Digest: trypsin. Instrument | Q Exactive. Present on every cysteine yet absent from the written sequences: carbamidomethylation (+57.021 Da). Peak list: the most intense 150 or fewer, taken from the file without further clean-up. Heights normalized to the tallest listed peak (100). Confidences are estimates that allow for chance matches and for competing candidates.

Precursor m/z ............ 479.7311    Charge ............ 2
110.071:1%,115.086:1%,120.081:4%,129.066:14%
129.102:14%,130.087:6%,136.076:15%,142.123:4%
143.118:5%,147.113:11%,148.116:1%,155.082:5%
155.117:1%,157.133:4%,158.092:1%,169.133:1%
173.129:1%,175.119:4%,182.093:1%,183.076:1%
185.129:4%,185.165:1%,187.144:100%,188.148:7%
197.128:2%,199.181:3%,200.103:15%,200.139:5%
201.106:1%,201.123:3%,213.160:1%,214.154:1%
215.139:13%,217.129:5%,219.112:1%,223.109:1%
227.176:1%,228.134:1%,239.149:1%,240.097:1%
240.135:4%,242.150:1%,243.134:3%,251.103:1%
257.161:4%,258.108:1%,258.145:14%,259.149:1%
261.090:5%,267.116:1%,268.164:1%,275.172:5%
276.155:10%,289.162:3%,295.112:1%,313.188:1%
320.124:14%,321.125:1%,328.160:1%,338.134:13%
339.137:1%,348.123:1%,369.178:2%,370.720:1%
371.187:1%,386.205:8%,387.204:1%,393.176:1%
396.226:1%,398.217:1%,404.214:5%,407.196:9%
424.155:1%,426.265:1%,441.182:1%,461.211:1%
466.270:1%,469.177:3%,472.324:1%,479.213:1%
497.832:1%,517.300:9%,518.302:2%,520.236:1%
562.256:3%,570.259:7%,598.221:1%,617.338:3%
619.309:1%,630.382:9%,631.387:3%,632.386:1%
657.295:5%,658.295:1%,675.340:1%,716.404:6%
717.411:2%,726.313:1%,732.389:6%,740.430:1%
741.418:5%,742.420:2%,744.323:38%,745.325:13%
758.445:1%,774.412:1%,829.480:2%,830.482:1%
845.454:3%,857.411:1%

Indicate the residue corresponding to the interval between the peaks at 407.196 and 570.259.
Difference 163.063, in line with tyrosine (Y) (residue mass 163.063).

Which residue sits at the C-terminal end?
That is lysine (K).

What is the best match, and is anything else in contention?
TLSSYMEK
Posterior probability: 99%
Other contenders: n/a

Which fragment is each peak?
129.102 y1-H2O
130.087 y1-NH3
136.076 immonium Y
147.113 y1
148.116 y1 M+1
173.129 internal LS-CO
187.144 a2
188.148 a2 M+1
197.128 b2-H2O
201.123 internal LS
215.139 b2
223.109 internal SY-CO
251.103 internal SY
258.145 y2-H2O
259.149 y2-H2O M+1
261.090 internal ME
267.116 internal YM-CO
276.155 y2
295.112 internal YM
320.124 internal SSY-H2O
321.125 internal SSY-H2O M+1
338.134 internal SSY
339.137 internal SSY M+1
407.196 y3
424.155 internal YME
469.177 internal SSYM
570.259 y4
657.295 y5
658.295 y5 M+1
726.313 y6-H2O
744.323 y6
745.325 y6 M+1
857.411 y7
Apparently also in the isolation window: GAAQILEQK [z=2] - b2 129.066, b3 200.103, y2 275.172, b4 328.160, y3 404.214, y4 517.300, y5 630.382, y6 758.445, y7 829.480